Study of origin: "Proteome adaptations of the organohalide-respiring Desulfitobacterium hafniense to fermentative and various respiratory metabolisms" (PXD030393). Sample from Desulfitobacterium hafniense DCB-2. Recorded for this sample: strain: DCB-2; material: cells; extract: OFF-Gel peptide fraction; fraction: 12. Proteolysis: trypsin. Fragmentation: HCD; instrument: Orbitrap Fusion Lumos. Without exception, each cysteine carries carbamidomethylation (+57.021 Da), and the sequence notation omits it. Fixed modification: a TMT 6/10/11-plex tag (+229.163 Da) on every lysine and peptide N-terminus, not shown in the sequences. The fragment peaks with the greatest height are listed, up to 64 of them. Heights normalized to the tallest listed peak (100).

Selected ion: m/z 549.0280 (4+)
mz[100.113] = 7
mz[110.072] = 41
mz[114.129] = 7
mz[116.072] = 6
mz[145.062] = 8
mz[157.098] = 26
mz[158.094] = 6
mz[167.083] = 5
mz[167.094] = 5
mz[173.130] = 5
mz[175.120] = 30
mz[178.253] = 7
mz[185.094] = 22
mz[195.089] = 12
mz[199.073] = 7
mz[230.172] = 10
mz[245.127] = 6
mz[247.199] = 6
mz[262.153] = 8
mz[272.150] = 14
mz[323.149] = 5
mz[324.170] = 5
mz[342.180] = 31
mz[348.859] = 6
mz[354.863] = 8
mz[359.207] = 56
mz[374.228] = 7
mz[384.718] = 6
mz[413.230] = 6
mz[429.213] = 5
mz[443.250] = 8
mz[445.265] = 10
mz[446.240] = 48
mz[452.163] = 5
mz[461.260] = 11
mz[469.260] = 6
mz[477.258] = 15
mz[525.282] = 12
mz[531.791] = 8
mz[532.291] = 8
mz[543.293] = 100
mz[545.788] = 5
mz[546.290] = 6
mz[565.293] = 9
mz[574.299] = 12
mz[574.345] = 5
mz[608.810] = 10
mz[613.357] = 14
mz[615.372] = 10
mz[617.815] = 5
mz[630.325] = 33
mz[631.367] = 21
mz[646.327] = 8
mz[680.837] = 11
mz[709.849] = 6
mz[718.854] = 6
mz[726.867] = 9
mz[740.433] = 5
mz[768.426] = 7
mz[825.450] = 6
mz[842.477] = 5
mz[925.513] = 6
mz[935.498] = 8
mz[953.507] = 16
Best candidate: unidentified
Neutral mass: 2192.083 Da